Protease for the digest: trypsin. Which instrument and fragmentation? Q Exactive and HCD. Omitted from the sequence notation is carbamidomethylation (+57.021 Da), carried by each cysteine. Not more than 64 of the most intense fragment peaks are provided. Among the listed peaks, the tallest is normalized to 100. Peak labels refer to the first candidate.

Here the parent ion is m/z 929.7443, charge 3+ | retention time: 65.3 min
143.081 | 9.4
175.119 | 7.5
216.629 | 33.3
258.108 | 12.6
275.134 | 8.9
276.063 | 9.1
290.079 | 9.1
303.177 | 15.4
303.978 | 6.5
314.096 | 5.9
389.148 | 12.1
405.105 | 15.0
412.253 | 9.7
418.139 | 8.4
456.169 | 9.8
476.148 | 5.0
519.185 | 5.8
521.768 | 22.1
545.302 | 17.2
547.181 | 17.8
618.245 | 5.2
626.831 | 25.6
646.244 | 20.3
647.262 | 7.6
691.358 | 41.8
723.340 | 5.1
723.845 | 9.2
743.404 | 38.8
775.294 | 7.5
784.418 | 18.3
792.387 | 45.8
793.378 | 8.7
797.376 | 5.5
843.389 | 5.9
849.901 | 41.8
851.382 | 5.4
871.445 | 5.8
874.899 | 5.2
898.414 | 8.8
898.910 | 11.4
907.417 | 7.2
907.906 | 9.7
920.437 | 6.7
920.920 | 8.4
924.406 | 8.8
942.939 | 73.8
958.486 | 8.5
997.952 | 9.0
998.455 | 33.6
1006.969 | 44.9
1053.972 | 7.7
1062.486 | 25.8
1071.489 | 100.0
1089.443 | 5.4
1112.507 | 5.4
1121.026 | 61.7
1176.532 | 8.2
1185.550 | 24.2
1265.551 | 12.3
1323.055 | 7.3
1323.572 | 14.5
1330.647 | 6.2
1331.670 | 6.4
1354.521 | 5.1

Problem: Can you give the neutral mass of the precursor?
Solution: Neutral mass: 2786.211 Da; formula: (m/z − 1.00728) × 3.

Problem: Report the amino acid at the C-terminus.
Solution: That is arginine (R).

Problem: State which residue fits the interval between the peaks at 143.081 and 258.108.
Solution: The gap comes to 115.027. The residue that fits is aspartate (D), residue mass 115.027.

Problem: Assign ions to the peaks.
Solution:
y(1) +R: 175.119
y(2) +Q: 303.177
y(4) +LE: 545.302
y(8)++: 521.768
y(10)++ +PI: 626.831
y(11)++ +E: 691.358
y(13)++ +SD: 792.387
y(14)++ +D: 849.901
y(15)++ +W: 942.939
y(16)++ +Q: 1006.969
y(17)++ +E: 1071.489
y(18)++ +V: 1121.026
y(19)++ +E: 1185.550
y(20)++ +C: 1265.551
b(2) +AA: 143.081
b(3) +D: 258.108
b(4) +C: 418.139
b(5) +E: 547.181
b(6) +V: 646.244
b(7) +E: 775.294
b(9) +QW: 1089.443
y(16)-H2O++: 997.952
y(16)-NH3++: 998.455
y(17)-H2O++: 1062.486
y(18)-NH3++: 1112.507
y(19)-H2O++: 1176.532
a(5): 519.185
int. DC: 276.063
int. CE: 290.079
int. CEV: 389.148
int. DCE: 405.105
int. ADCE: 476.148

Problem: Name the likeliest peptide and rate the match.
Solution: AADCEVEQWDSDEPIPREDLEQR (very high)